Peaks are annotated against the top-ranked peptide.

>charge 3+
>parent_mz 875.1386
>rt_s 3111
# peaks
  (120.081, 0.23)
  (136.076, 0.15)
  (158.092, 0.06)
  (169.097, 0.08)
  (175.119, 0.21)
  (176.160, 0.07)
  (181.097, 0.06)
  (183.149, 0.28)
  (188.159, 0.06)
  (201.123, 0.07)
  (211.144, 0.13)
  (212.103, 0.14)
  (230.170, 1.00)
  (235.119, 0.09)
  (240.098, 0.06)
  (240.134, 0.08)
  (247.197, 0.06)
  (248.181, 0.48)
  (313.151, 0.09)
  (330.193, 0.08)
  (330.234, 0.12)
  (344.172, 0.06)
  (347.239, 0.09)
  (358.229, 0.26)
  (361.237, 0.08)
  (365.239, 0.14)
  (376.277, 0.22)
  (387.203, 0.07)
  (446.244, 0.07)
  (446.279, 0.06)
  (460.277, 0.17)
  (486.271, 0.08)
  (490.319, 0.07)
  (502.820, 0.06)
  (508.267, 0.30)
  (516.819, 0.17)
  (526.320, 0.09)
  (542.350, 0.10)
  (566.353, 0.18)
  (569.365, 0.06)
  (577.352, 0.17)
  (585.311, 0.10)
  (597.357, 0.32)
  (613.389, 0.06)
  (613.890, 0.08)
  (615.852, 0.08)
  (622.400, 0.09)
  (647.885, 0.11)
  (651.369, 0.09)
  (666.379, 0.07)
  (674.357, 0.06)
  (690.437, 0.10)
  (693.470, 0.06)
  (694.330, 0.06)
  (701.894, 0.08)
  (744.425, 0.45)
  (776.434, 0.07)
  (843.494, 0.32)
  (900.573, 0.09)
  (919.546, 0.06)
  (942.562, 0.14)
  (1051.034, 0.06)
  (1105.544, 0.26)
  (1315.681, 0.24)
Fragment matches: 175.12: y(1)+; 508.27: y(3)+; 694.33: y(5)+; 1105.54: y(9)+; 1315.68: y(11)+; 358.23: b(1)+; 526.32: b(3)+; 597.36: b(4)+; 744.43: b(5)+; 843.49: b(6)+; 942.56: b(7)+; 158.09: y(1)-NH3+; 344.17: y(2)-NH3+; 330.23: a(1)+; 569.37: a(4)+; 240.13: internal-PAA; 313.15: internal-PNT; 387.20: internal-PAAF; 486.27: internal-PAAFV; 120.08: immonium F; 230.17: cleaved tag
First choice: (tmt)-QPAAFVVTQHPLPNTVADFWR 99%
Modified residues: a TMT 6/10/11-plex tag on the N-terminus
Calculated mass: 2622.3910 Da
Error: +1.1 ppm
Matched intensity: 49%
Source protein: protein-tyrosine-phosphatase (Ptprt, A0ABK0M3K7)

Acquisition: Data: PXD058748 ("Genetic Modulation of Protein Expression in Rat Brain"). Taxonomy: Rattus norvegicus. Protein digestion was performed with trypsin. MS instrument: Orbitrap Fusion | fragmentation: HCD.